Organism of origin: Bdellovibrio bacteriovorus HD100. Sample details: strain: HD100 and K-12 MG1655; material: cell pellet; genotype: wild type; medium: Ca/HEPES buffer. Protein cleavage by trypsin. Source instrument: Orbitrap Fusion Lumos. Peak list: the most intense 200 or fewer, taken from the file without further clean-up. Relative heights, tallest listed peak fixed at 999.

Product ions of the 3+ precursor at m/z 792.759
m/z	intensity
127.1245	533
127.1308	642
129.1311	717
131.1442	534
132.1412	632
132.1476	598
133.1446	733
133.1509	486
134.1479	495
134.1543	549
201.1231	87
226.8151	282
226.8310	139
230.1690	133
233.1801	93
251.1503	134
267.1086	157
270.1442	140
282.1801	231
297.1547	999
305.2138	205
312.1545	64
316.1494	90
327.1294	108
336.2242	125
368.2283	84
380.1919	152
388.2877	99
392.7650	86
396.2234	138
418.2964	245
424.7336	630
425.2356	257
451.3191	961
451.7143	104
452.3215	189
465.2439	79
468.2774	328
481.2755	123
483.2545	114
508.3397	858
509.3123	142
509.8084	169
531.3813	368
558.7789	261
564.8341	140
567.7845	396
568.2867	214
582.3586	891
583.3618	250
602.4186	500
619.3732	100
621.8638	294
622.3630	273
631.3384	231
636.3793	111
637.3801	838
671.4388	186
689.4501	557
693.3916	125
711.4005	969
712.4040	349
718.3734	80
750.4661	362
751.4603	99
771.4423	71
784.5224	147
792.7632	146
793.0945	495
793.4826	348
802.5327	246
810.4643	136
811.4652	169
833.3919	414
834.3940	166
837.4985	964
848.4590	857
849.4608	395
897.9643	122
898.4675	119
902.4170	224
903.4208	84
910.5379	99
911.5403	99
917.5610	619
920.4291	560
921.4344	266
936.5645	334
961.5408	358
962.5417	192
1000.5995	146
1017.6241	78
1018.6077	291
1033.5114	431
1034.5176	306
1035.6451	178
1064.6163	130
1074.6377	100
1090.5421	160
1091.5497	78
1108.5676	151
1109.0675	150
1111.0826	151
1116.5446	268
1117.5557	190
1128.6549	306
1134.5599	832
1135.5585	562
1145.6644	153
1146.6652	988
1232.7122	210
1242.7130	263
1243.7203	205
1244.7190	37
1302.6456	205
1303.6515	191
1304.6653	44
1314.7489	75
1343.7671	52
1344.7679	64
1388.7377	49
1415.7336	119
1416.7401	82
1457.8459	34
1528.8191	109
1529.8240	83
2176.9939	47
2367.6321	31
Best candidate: (tmtpro)-YYSDSLTPAILHEMK(tmtpro) (confidence 90%)
Modifications: a TMTpro tag on the N-terminus and a TMTpro tag on K15 | Elemental formula: C96[13C]14H172N20[15N]4O31S | Protein match: Adenylate cyclase, putative (cyaB, Q6MRJ8) | Organism: Bdellovibrio bacteriovorus | Measured neutral mass: 2375.255 Da
Interpreted peaks: 127.1245 reporter, 127.1308 reporter, 129.1311 reporter, 131.1442 reporter, 132.1412 reporter, 132.1476 reporter, 133.1446 reporter, 133.1509 reporter, 134.1479 reporter, 134.1543 reporter, 201.1231 int(SL), 251.1503 int(LH), 267.1086 int(HE), 270.1442 int(TPA), 282.1801 int(PAI), 305.2138 whole tag, 316.1494 int(DSL), 380.1919 int(LHE), 424.7336 y(4)^2+, 425.2356 y(4)^2+ isotope, 451.3191 y(1), 452.3215 y(1) isotope, 468.2774 b(1), 481.2755 y(5)^2+, 582.3586 y(2), 583.3618 y(2) isotope, 621.8638 y(8)^2+, 622.3630 y(8)^2+ isotope, 631.3384 b(2), 693.3916 y(3)-H2O, 711.4005 y(3), 712.4040 y(3) isotope, 718.3734 b(3), 792.7632 p^3+, 833.3919 b(4), 834.3940 b(4) isotope, 848.4590 y(4), 849.4608 y(4) isotope, 897.9643 b(13)^2+, 898.4675 b(13)^2+ isotope, 902.4170 b(5)-H2O, 903.4208 b(5)-H2O isotope, 920.4291 b(5), 921.4344 b(5) isotope, 961.5408 y(5), 962.5417 y(5) isotope, 1033.5114 b(6), 1034.5176 b(6) isotope, 1116.5446 b(7)-H2O, 1117.5557 b(7)-H2O isotope, 1134.5599 b(7), 1135.5585 b(7) isotope, 1145.6644 y(7), 1242.7130 y(8), 1302.6456 b(9), 1303.6515 b(9) isotope, 1304.6653 b(9) 2nd isotope, 1343.7671 y(9), 1344.7679 y(9) isotope, 1415.7336 b(10), 1416.7401 b(10) isotope, 1528.8191 b(11), 1529.8240 b(11) isotope
Further peaks fit a co-eluting peptide: (tmtpro)-LIASLDTQPAQVSIEGK(tmtpro), charge 3, m/z 793.46; its peaks: 508.3397 y(2), 531.3813 b(2), 602.4186 b(3), 637.3801 y(3), 689.4501 b(4), 750.4661 y(4), 802.5327 b(5), 837.4985 y(5), 917.5610 b(6), 936.5645 y(6), 1018.6077 b(7), 1146.6652 b(8), 1232.7122 y(9), 1243.7203 b(9), 1314.7489 b(10)